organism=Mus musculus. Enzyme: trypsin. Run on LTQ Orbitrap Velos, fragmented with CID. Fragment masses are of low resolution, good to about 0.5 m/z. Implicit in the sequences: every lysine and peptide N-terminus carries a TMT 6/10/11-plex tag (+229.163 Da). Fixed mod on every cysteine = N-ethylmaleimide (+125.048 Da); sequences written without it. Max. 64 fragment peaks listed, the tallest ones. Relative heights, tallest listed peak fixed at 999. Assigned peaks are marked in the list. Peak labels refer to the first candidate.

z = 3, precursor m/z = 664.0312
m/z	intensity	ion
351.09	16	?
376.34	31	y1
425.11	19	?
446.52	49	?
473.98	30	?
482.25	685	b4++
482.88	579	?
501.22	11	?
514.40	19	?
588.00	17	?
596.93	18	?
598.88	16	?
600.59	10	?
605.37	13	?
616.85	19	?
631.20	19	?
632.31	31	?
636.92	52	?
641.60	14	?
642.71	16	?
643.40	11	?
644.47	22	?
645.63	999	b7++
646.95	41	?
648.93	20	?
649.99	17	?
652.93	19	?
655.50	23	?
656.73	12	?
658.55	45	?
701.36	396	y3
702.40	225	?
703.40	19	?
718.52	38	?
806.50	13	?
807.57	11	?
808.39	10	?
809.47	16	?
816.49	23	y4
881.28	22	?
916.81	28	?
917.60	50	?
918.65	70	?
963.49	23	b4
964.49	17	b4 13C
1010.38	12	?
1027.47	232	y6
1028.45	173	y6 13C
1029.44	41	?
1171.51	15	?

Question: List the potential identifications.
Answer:
  KFNDPNDPCK, probability 0.99

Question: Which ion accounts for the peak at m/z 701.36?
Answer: Ion y3 is the peak at m/z 701.36: the last 3 residues (PCK), charge 1+.

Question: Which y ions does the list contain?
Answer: y1, y3, y4 and y6.